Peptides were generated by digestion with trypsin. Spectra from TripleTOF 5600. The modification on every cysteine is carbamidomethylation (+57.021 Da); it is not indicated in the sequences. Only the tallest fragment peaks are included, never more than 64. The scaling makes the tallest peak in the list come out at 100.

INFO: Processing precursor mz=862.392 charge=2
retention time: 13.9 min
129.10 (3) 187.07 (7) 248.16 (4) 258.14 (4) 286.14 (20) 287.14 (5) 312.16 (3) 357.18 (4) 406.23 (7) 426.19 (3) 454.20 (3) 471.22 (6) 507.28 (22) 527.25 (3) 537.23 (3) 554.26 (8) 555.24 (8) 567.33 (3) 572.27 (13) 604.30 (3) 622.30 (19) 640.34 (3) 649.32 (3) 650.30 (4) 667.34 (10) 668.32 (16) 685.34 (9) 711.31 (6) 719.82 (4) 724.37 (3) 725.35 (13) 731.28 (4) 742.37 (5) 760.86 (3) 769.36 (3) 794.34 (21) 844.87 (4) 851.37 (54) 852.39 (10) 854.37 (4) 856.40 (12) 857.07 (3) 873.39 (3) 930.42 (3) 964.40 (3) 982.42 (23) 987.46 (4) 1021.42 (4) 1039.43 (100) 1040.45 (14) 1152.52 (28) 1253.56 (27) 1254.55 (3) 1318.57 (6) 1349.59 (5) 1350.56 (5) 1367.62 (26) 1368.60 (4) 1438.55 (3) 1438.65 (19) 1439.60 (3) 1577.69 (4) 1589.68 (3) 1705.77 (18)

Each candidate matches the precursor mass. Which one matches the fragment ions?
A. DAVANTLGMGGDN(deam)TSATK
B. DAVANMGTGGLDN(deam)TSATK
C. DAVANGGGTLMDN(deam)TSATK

(A)
The b and y ion matches total 25 for A, 16 for B and 16 for C.

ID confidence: confident
Fragment annotation: 187.07 -> b2, 248.16 -> y2, 258.14 -> a3, 286.14 -> b3, 357.18 -> b4, 406.23 -> y4, 426.19 -> y9(2+), 454.20 -> b5-NH3, 471.22 -> b5, 507.28 -> y5, 554.26 -> b6-H2O, 555.24 -> b6-NH3, 572.27 -> b6, 604.30 -> y6-H2O, 622.30 -> y6, 667.34 -> b7-H2O, 668.32 -> b7-NH3, 685.34 -> b7, 711.31 -> y15-NH3(2+), 719.82 -> y15(2+), 724.37 -> b8-H2O, 725.35 -> b8-NH3, 742.37 -> b8, 760.86 -> y16-NH3(2+), 769.36 -> y16(2+), 794.34 -> y8, 851.37 -> y9, 856.40 -> b9-NH3, 964.40 -> y10-H2O, 982.42 -> y10, 987.46 -> b11, 1021.42 -> y11-H2O, 1039.43 -> y11, 1152.52 -> y12, 1253.56 -> y13, 1318.57 -> b14, 1349.59 -> y14-H2O, 1350.56 -> y14-NH3, 1367.62 -> y14, 1438.65 -> y15, 1577.69 -> b17